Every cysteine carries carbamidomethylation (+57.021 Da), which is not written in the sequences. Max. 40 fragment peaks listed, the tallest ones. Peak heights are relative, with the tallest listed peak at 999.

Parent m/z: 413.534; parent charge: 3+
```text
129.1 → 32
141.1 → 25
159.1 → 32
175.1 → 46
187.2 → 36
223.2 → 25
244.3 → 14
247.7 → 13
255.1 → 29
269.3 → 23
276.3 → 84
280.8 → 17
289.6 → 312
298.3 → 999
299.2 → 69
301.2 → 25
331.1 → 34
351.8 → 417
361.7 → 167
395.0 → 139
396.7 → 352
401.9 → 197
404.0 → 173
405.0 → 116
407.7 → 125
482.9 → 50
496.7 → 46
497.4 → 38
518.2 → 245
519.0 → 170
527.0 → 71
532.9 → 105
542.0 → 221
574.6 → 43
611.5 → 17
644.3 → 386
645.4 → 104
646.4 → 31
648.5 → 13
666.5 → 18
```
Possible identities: {"GEADRDTYRR": 0.60, "something unlisted": 0.40}
Peak labels:
```text
129.1 → 32 (?)
141.1 → 25 (?)
159.1 → 32 (a2)
175.1 → 46 (y1)
187.2 → 36 (b2)
223.2 → 25 (?)
244.3 → 14 (?)
247.7 → 13 (?)
255.1 → 29 (?)
269.3 → 23 (?)
276.3 → 84 (?)
280.8 → 17 (?)
289.6 → 312 (y6(3+))
298.3 → 999 (y4(2+))
299.2 → 69 (?)
301.2 → 25 (?)
331.1 → 34 (?)
351.8 → 417 (y8(3+))
361.7 → 167 (?)
395.0 → 139 (y9(3+))
396.7 → 352 (?)
401.9 → 197 (?)
404.0 → 173 (?)
405.0 → 116 (?)
407.7 → 125 (p-H2O(3+))
482.9 → 50 (?)
496.7 → 46 (?)
497.4 → 38 (?)
518.2 → 245 (?)
519.0 → 170 (?)
527.0 → 71 (y8(2+))
532.9 → 105 (b9(2+))
542.0 → 221 (?)
574.6 → 43 (?)
611.5 → 17 (?)
644.3 → 386 (b6)
645.4 → 104 (b6 13C)
646.4 → 31 (?)
648.5 → 13 (?)
666.5 → 18 (?)
```

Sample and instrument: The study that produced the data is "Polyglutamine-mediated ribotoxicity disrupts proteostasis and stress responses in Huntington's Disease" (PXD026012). The study covers Homo sapiens and Mus musculus. Experimental condition: method: CID, ion trap MS/MS peak list (MaxQuant). The peptides result from digestion with trypsin. Fragments were measured at unit resolution, so match them within 0.5 m/z.